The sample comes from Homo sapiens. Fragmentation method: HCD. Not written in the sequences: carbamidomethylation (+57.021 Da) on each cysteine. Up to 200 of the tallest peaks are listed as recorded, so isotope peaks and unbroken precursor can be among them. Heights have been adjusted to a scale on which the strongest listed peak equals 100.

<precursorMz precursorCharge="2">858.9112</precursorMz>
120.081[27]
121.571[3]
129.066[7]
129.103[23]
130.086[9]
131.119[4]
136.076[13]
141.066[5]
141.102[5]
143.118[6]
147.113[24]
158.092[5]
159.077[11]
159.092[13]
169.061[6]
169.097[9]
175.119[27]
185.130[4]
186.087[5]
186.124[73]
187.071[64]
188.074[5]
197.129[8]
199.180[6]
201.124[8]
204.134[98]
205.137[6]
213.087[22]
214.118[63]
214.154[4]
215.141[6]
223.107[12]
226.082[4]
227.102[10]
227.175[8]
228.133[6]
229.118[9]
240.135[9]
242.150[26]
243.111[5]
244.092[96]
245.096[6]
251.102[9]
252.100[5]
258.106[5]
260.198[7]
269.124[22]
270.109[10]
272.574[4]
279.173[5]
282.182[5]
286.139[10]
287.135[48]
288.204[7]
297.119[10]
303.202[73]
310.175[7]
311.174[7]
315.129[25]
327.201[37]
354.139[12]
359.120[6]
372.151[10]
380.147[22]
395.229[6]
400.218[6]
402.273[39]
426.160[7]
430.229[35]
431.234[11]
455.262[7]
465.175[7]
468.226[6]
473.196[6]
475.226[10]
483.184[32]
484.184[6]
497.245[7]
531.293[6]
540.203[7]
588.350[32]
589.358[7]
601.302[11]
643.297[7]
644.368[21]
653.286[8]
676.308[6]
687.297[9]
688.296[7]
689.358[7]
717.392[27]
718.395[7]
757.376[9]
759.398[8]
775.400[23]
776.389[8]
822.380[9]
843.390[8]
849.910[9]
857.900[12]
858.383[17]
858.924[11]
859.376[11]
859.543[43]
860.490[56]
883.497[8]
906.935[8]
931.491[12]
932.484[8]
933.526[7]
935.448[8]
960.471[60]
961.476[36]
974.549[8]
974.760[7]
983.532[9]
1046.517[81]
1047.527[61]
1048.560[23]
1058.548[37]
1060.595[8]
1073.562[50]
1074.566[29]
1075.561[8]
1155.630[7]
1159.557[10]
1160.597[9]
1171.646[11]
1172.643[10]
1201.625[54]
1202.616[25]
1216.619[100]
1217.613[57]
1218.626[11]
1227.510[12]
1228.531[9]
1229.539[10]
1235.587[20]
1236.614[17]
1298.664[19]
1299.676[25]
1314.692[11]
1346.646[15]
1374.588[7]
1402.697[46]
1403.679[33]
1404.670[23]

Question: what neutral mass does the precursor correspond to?
The value is 1715.808 Da, the product of (m/z − 1.00728) and 2.

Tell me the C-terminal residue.
Lysine, K.

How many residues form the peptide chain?
Residue count: 17.

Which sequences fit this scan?
GEGAGEGIDDVEWVVGK (near certain, 99%)

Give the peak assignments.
{"129.066": "GA internal", "129.103": "y1-18", "130.086": "y1-17", "147.113": "y1", "159.077": "a2", "159.092": "Imm-W", "169.061": "b2-18", "186.087": "GAG internal", "186.124": "y2-18", "187.071": "b2", "188.074": "b2 13C", "201.124": "ID-28 internal", "204.134": "y2", "205.137": "y2 13C", "226.082": "b3-18", "229.118": "ID internal", "244.092": "b3", "245.096": "b3 13C", "258.106": "EGA internal", "286.139": "GID internal", "287.135": "a4", "297.119": "b4-18", "303.202": "y3", "315.129": "b4", "354.139": "b5-18", "372.151": "b5", "402.273": "y4", "483.184": "b6-18", "484.184": "b6-18 13C", "540.203": "b7-18", "588.350": "y5", "589.358": "y5 13C", "653.286": "b8-18", "717.392": "y6", "718.395": "y6 13C", "849.910": "precursor-18^2", "931.491": "y8", "1046.517": "y9", "1047.527": "y9 13C", "1216.619": "y11", "1217.613": "y11 13C", "1218.626": "y11 13C2", "1402.697": "y13"}

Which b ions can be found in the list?
b2, b3, b4 and b5.

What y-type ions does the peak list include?
y1, y2, y3, y4, y5, y6, y8, y9, y11 and y13.

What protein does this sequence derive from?
EH domain-containing protein 1 (EHD1, Q9H4M9), residues 427 to 443.